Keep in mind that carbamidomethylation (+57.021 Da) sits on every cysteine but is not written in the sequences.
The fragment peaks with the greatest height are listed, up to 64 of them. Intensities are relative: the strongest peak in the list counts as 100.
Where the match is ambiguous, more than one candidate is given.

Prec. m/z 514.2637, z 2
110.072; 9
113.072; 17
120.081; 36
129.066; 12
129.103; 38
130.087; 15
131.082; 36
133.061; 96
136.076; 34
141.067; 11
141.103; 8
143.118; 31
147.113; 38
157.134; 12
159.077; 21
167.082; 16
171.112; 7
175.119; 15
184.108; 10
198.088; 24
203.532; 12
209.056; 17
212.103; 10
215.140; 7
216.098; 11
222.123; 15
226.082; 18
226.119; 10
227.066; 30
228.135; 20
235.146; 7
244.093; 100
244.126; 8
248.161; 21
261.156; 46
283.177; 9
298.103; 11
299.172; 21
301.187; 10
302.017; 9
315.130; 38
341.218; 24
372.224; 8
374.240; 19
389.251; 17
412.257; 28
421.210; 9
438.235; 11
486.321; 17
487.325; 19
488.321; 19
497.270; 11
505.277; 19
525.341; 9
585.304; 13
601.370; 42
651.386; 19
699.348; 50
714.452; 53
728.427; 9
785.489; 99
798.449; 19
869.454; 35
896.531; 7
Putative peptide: GTGINFW(kyn)TK
How sure: 90%
Modifications: oxidation to kynurenine on W7
Chemical formula: C47H70N12O14
Calculated monoisotopic mass: 1026.5134 Da
Precursor mass error: -0.6 ppm
Share of listed intensity explained: 25%
Bond coverage: 7 of 8
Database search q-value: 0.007
Order not shown by the fragments: G1-T2
Assignments:
120.081 immonium F
129.103 y1-H2O
130.087 y1-NH3
131.082 a2
141.067 b2-H2O
147.113 y1
159.077 b2
198.088 b3-H2O
216.098 b3
248.161 y2
421.210 y3-NH3
438.235 y3
585.304 y4
699.348 y5
869.454 y7

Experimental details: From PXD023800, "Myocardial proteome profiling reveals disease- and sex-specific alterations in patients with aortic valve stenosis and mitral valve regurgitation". Source species: Homo sapiens. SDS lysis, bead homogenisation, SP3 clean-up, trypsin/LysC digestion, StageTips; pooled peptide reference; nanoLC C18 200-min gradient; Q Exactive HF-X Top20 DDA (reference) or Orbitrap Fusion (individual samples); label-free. Experimental condition: run type: pooled QC; method: Q Exactive HF-X, label-free data-dependent acquisition, unfractionated. The peptides result from digestion with trypsin. Fragmentation mode: HCD.